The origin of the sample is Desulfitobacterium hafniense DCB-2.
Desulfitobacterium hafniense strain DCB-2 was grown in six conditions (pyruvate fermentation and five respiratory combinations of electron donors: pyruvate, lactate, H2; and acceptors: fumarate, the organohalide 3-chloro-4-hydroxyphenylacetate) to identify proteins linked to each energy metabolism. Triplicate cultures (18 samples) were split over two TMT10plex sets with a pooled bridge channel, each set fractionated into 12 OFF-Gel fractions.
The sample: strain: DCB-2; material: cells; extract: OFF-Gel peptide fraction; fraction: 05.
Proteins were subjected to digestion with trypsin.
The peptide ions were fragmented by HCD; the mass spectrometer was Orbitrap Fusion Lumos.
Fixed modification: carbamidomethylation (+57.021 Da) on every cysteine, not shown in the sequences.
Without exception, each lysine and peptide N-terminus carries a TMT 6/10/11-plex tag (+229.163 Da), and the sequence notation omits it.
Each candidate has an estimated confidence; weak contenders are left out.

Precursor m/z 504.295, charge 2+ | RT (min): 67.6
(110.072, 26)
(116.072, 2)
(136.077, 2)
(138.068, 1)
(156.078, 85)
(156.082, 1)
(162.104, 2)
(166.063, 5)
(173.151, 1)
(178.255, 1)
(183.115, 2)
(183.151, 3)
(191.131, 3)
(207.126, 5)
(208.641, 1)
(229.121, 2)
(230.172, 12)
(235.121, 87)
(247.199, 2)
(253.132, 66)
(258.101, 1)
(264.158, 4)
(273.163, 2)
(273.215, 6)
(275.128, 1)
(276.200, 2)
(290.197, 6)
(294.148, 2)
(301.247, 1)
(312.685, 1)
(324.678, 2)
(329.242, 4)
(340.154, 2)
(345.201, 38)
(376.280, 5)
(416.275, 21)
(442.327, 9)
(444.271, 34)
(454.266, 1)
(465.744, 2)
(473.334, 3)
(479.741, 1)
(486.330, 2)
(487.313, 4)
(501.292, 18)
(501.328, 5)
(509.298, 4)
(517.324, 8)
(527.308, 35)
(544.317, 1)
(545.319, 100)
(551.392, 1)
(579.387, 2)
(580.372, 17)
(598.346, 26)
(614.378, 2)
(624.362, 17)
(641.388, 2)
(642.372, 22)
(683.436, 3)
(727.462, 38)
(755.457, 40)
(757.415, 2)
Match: DVTPIPH
Reliability: 0.98
Modified residues: only the fixed ones
Monoisotopic mass: 1006.5650 Da
Backbone bonds with an ion: 6 of 6
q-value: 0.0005
Protein match: Small ribosomal subunit protein uS11 (rpsK, B8G1Z2)
Neutral mass: 1006.575 Da
Specificity: one end was not made by the enzyme
Peak identities:
y1 +H: 156.078
y2 +P: 253.132
b1 +D: 345.201
b2 +V: 444.271
b3 +T: 545.319
b4 +P: 642.372
b5 +I: 755.457
y1-H2O: 138.068
y2-H2O: 235.121
b3-H2O: 527.308
b4-H2O: 624.362
a2: 416.275
a3: 517.324
a4: 614.378
a5: 727.462
Imm-H: 110.072
intact tag: 230.172